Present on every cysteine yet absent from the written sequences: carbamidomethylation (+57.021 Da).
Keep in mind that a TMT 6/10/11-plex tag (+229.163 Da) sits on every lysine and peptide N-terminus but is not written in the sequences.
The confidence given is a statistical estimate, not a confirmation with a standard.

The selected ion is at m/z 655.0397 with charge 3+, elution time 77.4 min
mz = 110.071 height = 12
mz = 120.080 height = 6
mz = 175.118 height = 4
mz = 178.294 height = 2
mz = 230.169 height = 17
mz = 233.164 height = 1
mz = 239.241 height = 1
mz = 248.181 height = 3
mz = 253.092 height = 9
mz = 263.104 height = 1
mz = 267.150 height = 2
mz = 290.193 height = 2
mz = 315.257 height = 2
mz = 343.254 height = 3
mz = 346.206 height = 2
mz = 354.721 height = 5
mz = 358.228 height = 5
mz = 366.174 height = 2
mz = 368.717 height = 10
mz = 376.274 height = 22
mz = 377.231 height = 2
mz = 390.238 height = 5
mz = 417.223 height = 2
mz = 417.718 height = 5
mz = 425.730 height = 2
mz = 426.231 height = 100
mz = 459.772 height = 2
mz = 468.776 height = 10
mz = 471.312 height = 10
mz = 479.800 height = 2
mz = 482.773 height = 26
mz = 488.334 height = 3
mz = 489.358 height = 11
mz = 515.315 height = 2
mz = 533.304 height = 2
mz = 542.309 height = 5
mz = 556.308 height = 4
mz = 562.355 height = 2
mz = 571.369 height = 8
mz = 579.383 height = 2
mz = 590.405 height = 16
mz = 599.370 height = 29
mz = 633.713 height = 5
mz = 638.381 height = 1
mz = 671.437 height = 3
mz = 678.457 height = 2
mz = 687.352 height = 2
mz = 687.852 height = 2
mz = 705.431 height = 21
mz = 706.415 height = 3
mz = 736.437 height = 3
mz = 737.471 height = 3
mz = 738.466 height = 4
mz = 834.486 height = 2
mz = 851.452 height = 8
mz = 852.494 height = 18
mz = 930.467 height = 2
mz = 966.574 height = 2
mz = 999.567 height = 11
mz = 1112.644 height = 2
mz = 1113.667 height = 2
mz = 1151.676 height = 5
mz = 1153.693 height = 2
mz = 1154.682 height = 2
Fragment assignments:
376.274: y1
489.358: y2
590.405: y3
705.431: y4
852.494: y5
999.567: y6
1112.644: y7
358.228: b1
471.312: b2
599.370: b3
368.717: b4++
851.452: b5
426.231: b5++
482.773: b6++
556.308: b7++
687.352: b9++
834.486: y5-H2O
417.223: b5-H2O++
417.718: b5-NH3++
571.369: a3
253.092: int. HD
263.104: int. FD
366.174: int. HDL
110.071: H immonium
120.080: F immonium
230.169: tag ion
687.852: b9++ iso1
Rank 1: QLQHDLFFDTLK
Conf.: 0.99
Mods: only the fixed ones | Calculated mass: 1962.0980 Da | Bonds covered: 11 of 11 | Neutral mass: 1962.097 Da | Cleavage: one end was not made by the enzyme | Stretches of unproven order: none

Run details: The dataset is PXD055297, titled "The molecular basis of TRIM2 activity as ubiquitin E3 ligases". The study covers Homo sapiens and Mus musculus. Conditions of this sample: method: TMT isobaric labelling, high pH reversed-phase fractionation, nanoLC-MS/MS DDA; fraction: fraction 3. The proteins had been digested by trypsin. The technique used to fragment the peptides was HCD.